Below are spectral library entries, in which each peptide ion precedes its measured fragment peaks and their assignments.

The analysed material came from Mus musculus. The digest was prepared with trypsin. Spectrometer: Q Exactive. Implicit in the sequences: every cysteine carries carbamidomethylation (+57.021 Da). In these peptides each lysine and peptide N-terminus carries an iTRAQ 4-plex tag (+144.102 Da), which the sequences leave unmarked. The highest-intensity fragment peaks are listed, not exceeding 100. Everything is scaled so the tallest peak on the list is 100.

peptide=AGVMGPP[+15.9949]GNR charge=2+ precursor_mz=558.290
101.088 2
104.053 2 immonium M
110.071 12
112.087 4 immonium R-NH3
120.081 4
127.087 6 internal-GP-CO
129.102 2
145.109 26 cleaved tag
155.082 5 internal-GP
157.108 2 y1-H2O
158.093 7 y1-NH3
163.119 19
171.077 2 internal-P[+15.9949]G
175.119 33 y1
188.151 17 a1
202.130 2
209.103 2
212.103 1
216.146 16 b1
218.162 3
228.134 2
228.182 3
229.130 2
244.165 2
245.173 3 a2
246.156 5
250.118 1
255.109 3
268.129 5 internal-GPP[+15.9949]
272.135 8 y2-NH3
273.168 32 b2
285.120 4 internal-P[+15.9949]GN
285.156 3
287.219 2
289.162 4 y2
291.215 13
301.198 2
302.146 3
309.712 2
315.215 4
323.711 1
325.150 2 internal-GPP[+15.9949]G
329.157 1 y3-NH3
343.240 3
344.242 72 a3
346.184 3 y3
348.236 3
371.252 2
372.236 63 b3
374.157 2
382.172 7 internal-PP[+15.9949]GN
383.153 2
386.178 1
388.202 1
388.268 24
394.171 2
399.198 13
400.180 5
404.298 2
425.178 5
431.236 2
439.194 3
442.205 15 y4-NH3
459.231 10 y4
459.269 5
471.210 4
475.281 6 a4
479.225 2
494.234 1
496.251 16
499.226 4
503.277 16 b4
514.280 2
522.231 9
538.273 3
539.257 29 y5-NH3
553.273 3
556.284 29 y5
560.299 31 b5
567.289 2
578.270 2
579.253 5
595.293 2
596.279 18 y6-NH3
613.306 51 y6
637.325 2
710.290 2
726.331 2
727.319 7 y7-NH3
744.346 64 y7
843.415 10 y8
865.396 2
883.410 4 y9-NH3
900.436 52 y9
953.463 4
954.448 7
970.490 5
971.473 100
981.456 2
982.459 3
Match confidence: 99%

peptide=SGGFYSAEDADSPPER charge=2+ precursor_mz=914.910
110.071 4
112.087 3 immonium R-NH3
120.081 5 immonium F
126.055 3
136.075 6 immonium Y
138.055 4
143.093 2
145.108 14 cleaved tag
149.603 2
149.613 5
149.635 9
149.646 5
149.656 2
149.666 2
157.097 8 internal-SP-CO
157.108 4 y1-H2O
158.093 5 y1-NH3
175.119 43 y1
178.209 6
185.092 7 internal-SP
199.108 3 internal-PE-CO
204.146 9 a1
216.146 2
226.118 6
227.103 8 internal-PE
232.141 11 b1
244.129 3
255.145 3
259.151 2
269.124 3
287.135 4 y2-NH3
289.163 3 b2
291.215 7
304.161 2 y2
316.114 2 internal-AED
318.189 6 a3
321.155 3
323.172 2
324.155 4 internal-PPE
331.169 3
334.166 3
341.180 12
342.165 6
346.184 38 b3
348.237 6
362.162 7
366.177 4
380.171 4
384.187 12 y3-NH3
386.179 2
386.204 3
401.214 5 y3
428.301 2
437.895 2
438.234 13
457.240 2
464.212 3
464.258 2
465.257 51 a4
477.189 21
480.258 2 y4-H2O
481.240 27 y4-NH3
493.252 36 b4
497.272 2
498.266 25 y4
534.210 6
550.261 2
555.289 11
567.290 5 y5-H2O
568.274 4 y5-NH3
585.299 100 y5
601.287 2
619.300 2
628.321 9 a5
647.294 4
655.313 3
656.316 16 b5
683.301 2 y6-NH3
700.325 3 y6
712.377 4
715.356 4 a6
724.341 4
725.337 11 b6-H2O
743.348 8 b6
768.384 2
771.365 23 y7
796.374 3 b7-H2O
814.388 3 b7
837.428 2
886.393 7 y8
1015.432 3 y9
1058.459 8 b9
1062.540 4
1086.465 7 y10
1173.498 9 y11
1244.520 2 b11
1336.565 4 y12
1597.676 3 y15
1684.708 5
1685.716 6
Match confidence: 99%

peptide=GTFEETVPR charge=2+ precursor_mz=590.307
102.055 5 immonium E
110.071 8
129.102 6
136.076 31
144.106 40
145.109 61 cleaved tag
147.113 8
158.092 12 y1-NH3
174.135 7 a1
175.119 45 y1
202.129 10 b1
207.138 56
228.182 6
230.198 13
232.140 9
234.144 6
241.082 5
246.156 7
255.145 34 y2-NH3
258.193 20
259.092 5
259.133 9
272.171 19 y2
274.151 8
275.182 6 a2
278.175 25
288.203 10
291.167 5
291.214 57
294.170 29
303.178 11 b2
315.176 5
333.185 15
351.191 16
360.235 5
362.251 32
365.207 11
371.240 5 y3
378.249 6
387.235 19
388.233 7
399.198 5
404.262 7
404.299 6
416.225 15
422.225 10
422.256 7 a3
432.259 10
450.247 10 b3
472.288 20 y4
488.284 6
490.760 10
491.296 9
503.294 13
516.279 41
524.786 23
533.266 7
545.792 8
554.798 19
568.297 5
574.332 10
579.290 19 b4
581.304 14 prec-H2O^2+
601.331 18 y5
604.378 8
605.382 9
617.325 12
632.295 6
645.321 100
675.418 9
676.418 12
708.332 15 b5
730.364 12
732.409 6
733.348 18
733.412 8
741.354 6
746.452 10
747.455 18
758.405 32
765.350 6
790.424 6
791.370 22 b6-H2O
809.379 10 b6
813.415 8
815.427 28
846.432 7
846.524 5
874.467 7
877.442 18 y7
884.451 9
890.438 5 b7-H2O
902.459 8
904.463 6
934.467 9
935.467 19
978.489 17 y8
1017.497 9
1034.544 22
1035.509 73
Match confidence: 99%

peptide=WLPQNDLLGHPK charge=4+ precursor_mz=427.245
101.071 3 immonium Q
102.055 3
110.071 28 immonium H
120.081 18
130.065 1
136.076 3
145.108 17 cleaved tag
145.114 1
158.093 2
159.091 1 immonium W
163.118 1
167.093 8 internal-GH-CO
175.119 7
178.061 3
178.134 1
184.072 2
194.638 2 y2^2+
195.076 1
195.087 10 internal-GH
198.128 3
199.181 2
201.123 7 internal-DL-CO
202.082 2 internal-ND-CO
208.642 4
216.097 1
226.083 1
226.118 6 internal-PQ
228.182 3
229.118 2 internal-DL
230.077 8 internal-ND
230.198 2
231.113 1
235.119 1 internal-HP
246.194 1
258.193 3
263.167 6 y3^2+
271.176 1
280.178 2
282.168 2
288.203 3
290.161 2
291.215 31 y1
291.678 5 y4^2+
298.139 1
301.199 3
303.176 1
303.194 3 a1
308.172 6 internal-LGH
323.134 3
323.882 1
324.083 1
326.135 2
331.188 21 b1
341.109 3
343.161 6 internal-NDL
348.217 6 y5^2+
358.219 1
359.242 2
370.257 3 y2-H2O
379.264 1
380.195 2
386.262 4
388.267 100 y2
391.160 2
393.261 2
396.256 1
402.245 3
404.299 4
404.762 2 y6^2+
406.242 2
407.242 2
409.171 3
409.268 5
410.252 3
412.268 1
416.262 2
421.134 3
430.278 7
438.162 3
442.269 1
444.273 27 b2
455.190 2 internal-PQND
457.252 1
462.277 1 y7^2+
501.316 4
503.294 8
506.307 2
515.331 2
525.327 2 y3
527.331 2
558.352 4
570.337 1
582.348 7 y4
630.360 2
637.414 1
650.365 5
669.384 2 b4
695.432 3 y5
709.403 2
739.399 1
Match confidence: 98%

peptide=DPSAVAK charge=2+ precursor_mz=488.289
101.088 3
110.071 18
129.102 2
136.076 2
143.103 2
143.109 3
145.108 26 cleaved tag
145.114 3
147.113 2
157.097 3
158.092 3
163.118 17
167.082 3
173.129 6
175.119 12
185.092 5
188.150 27
201.123 3
228.182 7
232.140 3 a1
238.119 5 internal-PSA-H2O
238.675 4
246.157 3
246.193 4
256.129 8 internal-PSA
260.136 47 b1
274.152 3
282.108 2
287.155 2
289.211 7
291.215 88 y1
301.199 7
301.705 3
302.705 11
315.699 3
316.702 9
325.216 4
327.202 5
338.223 6
348.236 3
353.145 5
355.197 4 internal-PSAV
360.237 5
362.252 41 y2
365.209 2
371.155 2
373.215 27
374.216 100
388.273 3
389.282 2
390.283 20
392.264 3
400.985 2
412.704 2
423.739 4
424.239 4
424.739 15
433.290 3
437.735 8
438.237 11
438.737 30
444.221 3 b3
447.306 2
461.321 15 y3
473.279 3
474.274 5
477.317 2
491.332 23
497.246 2 b4-H2O
502.267 2
504.331 3
515.260 5 b4
516.293 2
529.790 5
532.359 12 y4
572.341 3
573.303 10
590.400 7
601.318 2
603.323 19
619.391 14 y5
632.394 2
660.389 3
661.384 6
698.437 3 y6-H2O
701.435 3
703.378 3
716.444 50 y6
719.422 7
732.364 6
733.435 3
745.424 3
747.426 10
753.396 2
831.468 12
832.506 9
833.448 2
834.467 3
848.472 3
876.467 7
Match confidence: 99%

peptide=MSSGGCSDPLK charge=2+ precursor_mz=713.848
101.107 2
110.071 9
126.055 2
133.043 3 immonium C(cam)
136.075 2
138.055 2
145.108 35 cleaved tag
145.113 15
158.092 2
162.133 5
162.140 4
163.119 2
166.086 2
175.119 7
183.149 3
188.150 2
216.146 3
228.182 4
231.155 8
244.075 2
246.193 2
248.154 9 a1
259.152 57
260.136 2
262.085 2
272.069 4
276.150 11 b1
290.080 2
290.212 2
291.215 63 y1
299.185 2
308.106 2
308.173 3
326.116 7
335.187 2 a2
357.247 2
360.200 24
363.182 8 b2
371.167 3
378.248 2
388.195 54
402.245 5
404.298 15 y2
405.221 3
413.227 7
414.282 4
420.258 3
422.220 2 a3
432.204 5 b3-H2O
440.193 3
449.228 2
450.214 5 b3
456.269 2
457.217 22
458.226 3
465.258 2
477.225 8
483.340 3 y3-H2O
484.263 8
489.226 3 b4-H2O
493.253 5
499.346 2
500.351 4
501.352 100 y3
503.204 8
507.236 5 b4
520.231 26
520.269 2
531.199 4
548.225 38
549.208 6
564.252 8 b5
566.236 30
567.324 2
604.279 2
616.379 2 y4
622.294 3
625.379 3
632.320 4
633.274 3
649.343 17
651.204 2
667.298 3
695.292 5
696.284 14
697.277 3
703.412 2 y5
724.288 6 b6
740.403 2
783.322 2 a7
793.308 2 b7-H2O
811.319 3 b7
908.337 6 b8-H2O
926.347 29 b8
934.482 2
977.481 3 y8
1064.518 4 y9
1151.550 6 y10
1218.555 3
1282.587 9
Match confidence: 99%